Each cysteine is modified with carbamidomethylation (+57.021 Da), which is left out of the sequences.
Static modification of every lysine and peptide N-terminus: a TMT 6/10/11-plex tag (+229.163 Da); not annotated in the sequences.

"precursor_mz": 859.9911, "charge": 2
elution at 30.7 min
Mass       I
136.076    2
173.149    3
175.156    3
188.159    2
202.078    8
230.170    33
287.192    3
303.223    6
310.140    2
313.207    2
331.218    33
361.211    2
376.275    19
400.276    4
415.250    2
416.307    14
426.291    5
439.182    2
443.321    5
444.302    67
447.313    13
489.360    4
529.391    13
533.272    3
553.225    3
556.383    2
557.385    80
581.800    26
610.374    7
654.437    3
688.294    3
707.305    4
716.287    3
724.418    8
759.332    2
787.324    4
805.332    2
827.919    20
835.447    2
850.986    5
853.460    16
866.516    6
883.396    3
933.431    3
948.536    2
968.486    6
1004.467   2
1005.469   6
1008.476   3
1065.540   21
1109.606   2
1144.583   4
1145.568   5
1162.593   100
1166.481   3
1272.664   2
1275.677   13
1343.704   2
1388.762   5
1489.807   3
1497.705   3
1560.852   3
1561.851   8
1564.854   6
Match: TILPPDENYAK (99%)
Modifications: only the fixed ones | Molecular formula: C73[13C]8H129N15[15N]2O23 | Monoisotopic mass: 1717.9656 Da | Mass error: +1.2 ppm | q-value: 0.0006 | From protein: SusC/RagA family TonB-linked outer membrane protein (AOB46_06790, A0A0N0IX52) | Observed mass: 1717.968 Da
Annotation: y1 +K = 376.28 | y2 +A = 447.31 | y3 +Y = 610.37 | y4 +N = 724.42 | y5 +E = 853.46 | y6 +D = 968.49 | y7 +P = 1065.54 | y7²⁺ = 533.27 | y8 +P = 1162.59 | y8²⁺ = 581.80 | y9 +L = 1275.68 | y10 +I = 1388.76 | b1 +T = 331.22 | b2 +I = 444.30 | b3 +L = 557.39 | b4 +P = 654.44 | b6 +PD = 866.52 | b8 +EN = 1109.61 | b9 +Y = 1272.66 | b10 +A = 1343.70 | y5-H2O = 835.45 | y8-H2O = 1144.58 | y8-NH3 = 1145.57 | b2-H2O = 426.29 | a1 = 303.22 | a2 = 416.31 | a3 = 529.39 | p-H2O²⁺ = 850.99 | int(PPD) = 310.14 | int(PPDE) = 439.18 | int(PPDEN) = 553.23 | int(PPDENY) = 716.29 | immonium Y = 136.08 | intact tag = 230.17

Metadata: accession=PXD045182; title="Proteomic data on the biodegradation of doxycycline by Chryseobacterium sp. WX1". The sample was taken from Chryseobacterium sp. P567. Experimental condition: strain: WX1; material: cells; time: 24 h; medium: doxycycline degradation medium. Proteins were proteolysed with trypsin. MS instrument: Orbitrap Exploris 480 | fragmentation: HCD.